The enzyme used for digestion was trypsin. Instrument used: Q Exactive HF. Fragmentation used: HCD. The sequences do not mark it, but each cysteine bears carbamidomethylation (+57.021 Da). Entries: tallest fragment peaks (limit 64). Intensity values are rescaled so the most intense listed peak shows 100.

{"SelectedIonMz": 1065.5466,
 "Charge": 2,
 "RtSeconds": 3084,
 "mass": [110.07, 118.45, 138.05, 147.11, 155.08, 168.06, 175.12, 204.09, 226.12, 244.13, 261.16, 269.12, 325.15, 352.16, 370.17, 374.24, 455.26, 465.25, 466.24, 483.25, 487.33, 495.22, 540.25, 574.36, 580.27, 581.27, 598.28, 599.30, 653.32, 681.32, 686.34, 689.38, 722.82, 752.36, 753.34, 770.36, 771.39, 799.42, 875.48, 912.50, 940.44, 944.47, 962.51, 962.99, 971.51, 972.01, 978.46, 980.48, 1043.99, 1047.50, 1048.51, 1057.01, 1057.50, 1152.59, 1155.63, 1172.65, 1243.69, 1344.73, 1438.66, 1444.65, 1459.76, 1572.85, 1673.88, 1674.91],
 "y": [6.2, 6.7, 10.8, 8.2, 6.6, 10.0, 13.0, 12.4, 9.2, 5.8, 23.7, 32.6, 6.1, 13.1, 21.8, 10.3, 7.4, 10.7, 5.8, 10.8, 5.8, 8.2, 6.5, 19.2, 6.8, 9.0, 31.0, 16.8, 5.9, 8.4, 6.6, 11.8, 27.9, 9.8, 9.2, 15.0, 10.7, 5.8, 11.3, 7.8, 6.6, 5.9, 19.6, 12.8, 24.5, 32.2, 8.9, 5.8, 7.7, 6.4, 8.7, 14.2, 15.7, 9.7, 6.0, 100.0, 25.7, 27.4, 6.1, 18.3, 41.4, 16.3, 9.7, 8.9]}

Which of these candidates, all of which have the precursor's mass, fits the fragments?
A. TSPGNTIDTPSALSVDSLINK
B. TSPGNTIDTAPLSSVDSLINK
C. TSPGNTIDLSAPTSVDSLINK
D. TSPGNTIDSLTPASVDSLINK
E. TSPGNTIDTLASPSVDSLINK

Best fit: B
Counting the matched b and y ions gives 13 for A, 15 for B, 13 for C, 12 for D and 13 for E.

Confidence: 99%
Matched peaks: y1 at 147.11 | internal PG at 155.08 | y2-NH3 at 244.13 | y2 at 261.16 | internal PGN at 269.12 | b4-H2O at 325.15 | internal PGNT at 370.17 | y3 at 374.24 | internal PGNTI at 483.25 | y4 at 487.33 | b6-H2O at 540.25 | y5 at 574.36 | internal PGNTID at 598.28 | internal PLSSVD at 599.30 | b7-H2O at 653.32 | y6 at 689.38 | y8 at 875.48 | b10-H2O at 940.44 | y9 at 962.51 | y19-NH3^2 at 962.99 | y19^2 at 971.51 | y19^2 iso1 at 972.01 | y11-NH3 at 1155.63 | y11 at 1172.65 | y12 at 1243.69 | y13 at 1344.73 | y14 at 1459.76 | y15 at 1572.85 | y16 at 1673.88